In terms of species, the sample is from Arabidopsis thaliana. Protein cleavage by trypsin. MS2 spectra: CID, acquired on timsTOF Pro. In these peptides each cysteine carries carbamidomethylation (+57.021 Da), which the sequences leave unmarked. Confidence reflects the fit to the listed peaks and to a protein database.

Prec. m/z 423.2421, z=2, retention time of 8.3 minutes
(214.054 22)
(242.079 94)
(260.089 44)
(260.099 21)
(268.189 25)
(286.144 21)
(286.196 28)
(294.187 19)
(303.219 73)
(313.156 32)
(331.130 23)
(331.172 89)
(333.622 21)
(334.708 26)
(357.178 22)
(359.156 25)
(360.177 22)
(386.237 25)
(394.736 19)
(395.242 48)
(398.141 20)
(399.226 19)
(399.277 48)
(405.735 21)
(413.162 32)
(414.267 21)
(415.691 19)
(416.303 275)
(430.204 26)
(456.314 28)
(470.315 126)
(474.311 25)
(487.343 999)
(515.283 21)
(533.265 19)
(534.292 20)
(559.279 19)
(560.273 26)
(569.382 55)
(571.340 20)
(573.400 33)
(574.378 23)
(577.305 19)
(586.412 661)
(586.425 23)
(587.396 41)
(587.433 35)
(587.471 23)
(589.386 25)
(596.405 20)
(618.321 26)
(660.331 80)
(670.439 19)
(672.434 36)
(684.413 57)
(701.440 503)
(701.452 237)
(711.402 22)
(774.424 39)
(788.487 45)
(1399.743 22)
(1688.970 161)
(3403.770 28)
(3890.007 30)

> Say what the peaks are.
b(3)-18 (242.079) | b(3) (260.089) | int(DVA) (286.144) | y(2)-17 (286.196) | y(2) (303.219) | b(4) (359.156) | y(7)^2 (394.736) | y(3)-17 (399.277) | y(3) (416.303) | b(5) (430.204) | y(4)-17 (470.315) | y(4) (487.343) | y(5)-17 (569.382) | y(5) (586.412) | y(6)-17 (684.413) | y(6) (701.440) | y(7) (788.487)

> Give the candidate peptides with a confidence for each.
{"GSDVAIKR": 0.90}

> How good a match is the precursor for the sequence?
Expected m/z 423.2456; deviation -8.3 ppm.

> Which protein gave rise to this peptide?
RAF-like serine/threonine-protein kinase 20 (RAF20, Q9SAJ2), residues 985 to 992; it is shared, with other genes numbering 8.

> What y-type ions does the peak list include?
y2, y3, y4, y5, y6 and y7.